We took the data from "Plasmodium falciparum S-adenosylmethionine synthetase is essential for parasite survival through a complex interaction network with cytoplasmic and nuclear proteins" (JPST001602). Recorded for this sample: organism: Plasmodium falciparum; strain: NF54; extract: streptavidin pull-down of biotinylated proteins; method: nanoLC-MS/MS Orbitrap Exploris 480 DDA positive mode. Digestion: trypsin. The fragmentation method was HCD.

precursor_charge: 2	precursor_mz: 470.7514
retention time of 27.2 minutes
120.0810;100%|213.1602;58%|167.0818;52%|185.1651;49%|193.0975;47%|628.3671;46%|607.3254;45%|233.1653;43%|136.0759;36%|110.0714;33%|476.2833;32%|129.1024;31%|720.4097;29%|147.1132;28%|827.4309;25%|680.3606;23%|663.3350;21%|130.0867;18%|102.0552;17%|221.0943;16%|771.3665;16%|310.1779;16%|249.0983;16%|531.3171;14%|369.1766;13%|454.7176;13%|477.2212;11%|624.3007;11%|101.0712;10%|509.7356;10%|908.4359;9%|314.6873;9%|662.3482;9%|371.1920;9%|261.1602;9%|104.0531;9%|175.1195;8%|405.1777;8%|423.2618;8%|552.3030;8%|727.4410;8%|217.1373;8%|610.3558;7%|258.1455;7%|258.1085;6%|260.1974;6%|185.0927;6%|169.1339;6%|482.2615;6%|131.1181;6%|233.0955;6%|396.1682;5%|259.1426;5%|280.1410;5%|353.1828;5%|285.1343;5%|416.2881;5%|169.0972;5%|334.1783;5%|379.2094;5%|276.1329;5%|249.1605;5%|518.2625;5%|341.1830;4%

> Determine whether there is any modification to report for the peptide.
No, nothing to report.

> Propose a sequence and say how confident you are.
- GYLMSITR (95%)

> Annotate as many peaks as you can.
175.1195  y1
476.2833  y4
607.3254  y5
720.4097  y6
221.0943  b2
334.1783  b3
259.1426  y2-NH3
193.0975  a2
104.0531  imm(M)
136.0759  imm(Y)

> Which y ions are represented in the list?
y1, y4, y5 and y6.

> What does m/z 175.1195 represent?
The signal at m/z 175.1195 is annotated y1: the last residue (R), charge 1+.

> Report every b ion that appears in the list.
b2 and b3.

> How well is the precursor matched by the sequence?
We calculate m/z 470.7497, so the error is +3.7 ppm.